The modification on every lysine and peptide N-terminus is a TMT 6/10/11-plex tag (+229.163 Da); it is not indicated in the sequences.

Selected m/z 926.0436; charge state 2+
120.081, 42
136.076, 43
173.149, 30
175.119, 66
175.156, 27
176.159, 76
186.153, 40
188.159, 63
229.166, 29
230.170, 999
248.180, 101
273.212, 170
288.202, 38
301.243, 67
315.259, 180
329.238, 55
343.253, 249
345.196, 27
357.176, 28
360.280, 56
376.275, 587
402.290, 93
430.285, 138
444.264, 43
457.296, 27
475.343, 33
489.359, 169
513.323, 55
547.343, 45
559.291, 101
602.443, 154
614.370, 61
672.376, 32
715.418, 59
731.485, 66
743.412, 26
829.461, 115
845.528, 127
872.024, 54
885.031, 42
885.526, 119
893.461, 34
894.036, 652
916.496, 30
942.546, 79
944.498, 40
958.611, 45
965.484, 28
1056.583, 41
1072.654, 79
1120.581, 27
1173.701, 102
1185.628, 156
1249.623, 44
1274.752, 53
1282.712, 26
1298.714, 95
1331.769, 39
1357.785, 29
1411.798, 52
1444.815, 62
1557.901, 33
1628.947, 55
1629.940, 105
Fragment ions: 376.275 y1 +K, 489.359 y2 +I, 602.443 y3 +L, 731.485 y4 +E, 845.528 y5 +N, 958.611 y6 +L, 1072.654 y7 +N, 1173.701 y8 +T, 1274.752 y9 +T, 343.253 b1 +L, 430.285 b2 +S, 893.461 b6, 1120.581 b8 +LN, 1249.623 b9 +E, 1357.785 y10-CH4SO, 1444.815 y11-CH4SO, 513.323 b3-CH4SO, 614.370 b4-CH4SO, 715.418 b5-CH4SO, 829.461 b6-CH4SO, 942.546 b7-CH4SO, 1056.583 b8-CH4SO, 1185.628 b9-CH4SO, 1298.714 b10-CH4SO, 1411.798 b11-CH4SO, 315.259 a1, 402.290 a2, 894.036 precursor-CH4SO++, 357.176 internal LNE, 230.170 cleaved tag
Matches:
* LSM(+15.99)TTNLNELIK: 0.90
Mods: oxidation on M3
Backbone bonds with an ion: 11 of 11
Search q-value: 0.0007
Source protein: Crossveinless d (cv-d, Q9VF24)
Protein positions: 941-952
Taxon: Drosophila melanogaster
Measured neutral mass: 1850.073 Da

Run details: Organism: Drosophila melanogaster. Sample details: run type: fraction series; strain: w1118; material: thorax (skeletal muscle), male; mixed conditions: age 1 week and 8 weeks; fraction: 7. The protease used was trypsin. For these measurements the instrument was Orbitrap Fusion and fragmentation was done by HCD.